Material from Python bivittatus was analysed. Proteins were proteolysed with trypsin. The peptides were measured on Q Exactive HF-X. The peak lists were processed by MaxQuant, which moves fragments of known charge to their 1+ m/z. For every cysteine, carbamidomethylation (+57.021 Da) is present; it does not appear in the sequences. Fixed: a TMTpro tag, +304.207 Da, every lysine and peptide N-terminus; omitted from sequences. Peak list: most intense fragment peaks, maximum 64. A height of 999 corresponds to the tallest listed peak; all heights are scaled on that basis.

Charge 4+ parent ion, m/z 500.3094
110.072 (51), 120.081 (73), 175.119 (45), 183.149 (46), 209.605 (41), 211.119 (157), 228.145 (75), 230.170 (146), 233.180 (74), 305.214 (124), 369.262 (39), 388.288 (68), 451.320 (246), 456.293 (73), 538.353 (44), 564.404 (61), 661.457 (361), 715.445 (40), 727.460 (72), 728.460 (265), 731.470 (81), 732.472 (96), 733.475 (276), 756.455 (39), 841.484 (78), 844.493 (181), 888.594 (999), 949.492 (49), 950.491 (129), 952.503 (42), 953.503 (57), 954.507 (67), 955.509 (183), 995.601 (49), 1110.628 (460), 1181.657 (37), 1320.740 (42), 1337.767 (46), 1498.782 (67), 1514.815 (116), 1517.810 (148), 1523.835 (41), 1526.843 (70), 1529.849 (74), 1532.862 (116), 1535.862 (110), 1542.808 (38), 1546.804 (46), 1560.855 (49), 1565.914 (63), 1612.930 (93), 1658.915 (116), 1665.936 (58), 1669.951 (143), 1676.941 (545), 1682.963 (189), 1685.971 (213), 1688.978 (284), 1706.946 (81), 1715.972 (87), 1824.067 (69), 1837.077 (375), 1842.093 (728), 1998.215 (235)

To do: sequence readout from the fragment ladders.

Precursor at m/z 500.3094 and 4+, hence neutral mass 1997.208 Da.

Start at 19.018 (water plus a proton) and follow the y series from the C-terminus:
y1 451.320: +432.302 = K(+304.21)
y2 564.404: +113.084 = L/I
y3 661.457: +97.053 = P
y5 888.594: +227.137 = possibly A + R, or L/I + N, or Q + V
End of the y ladder to MH+: 1109.62 = an open gap

b series | from N-terminus | start H+ (1.007):
b? 995.601: +994.594 = an open gap
b? 1110.628: +115.027 = D
b? 1181.657: +71.029 = A
b? 1337.767: +156.110 = R
(MH+ - H2O) less the final b ion: 642.44 = an open gap

Partial sequence: [994.594]DARPLK. Mass does not tell L from I, so L stands for either.

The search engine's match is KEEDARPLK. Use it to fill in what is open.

[TMTpro]-K[TMTpro]EE accounts for the 994.594 gap (calc. 994.594).
Its calculated mass is 1997.209 Da, and the precursor gives 1997.208.

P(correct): 0.99
Explained peaks: {"intact tag": 305.214, "b1 2+": 369.262, "y1": 451.320, "y2": 564.404, "y3": 661.457, "y5": 888.594, "b3": 995.601, "b4": 1110.628, "b5": 1181.657, "b6-NH3": 1320.740, "b6": 1337.767, "parent": 1998.215}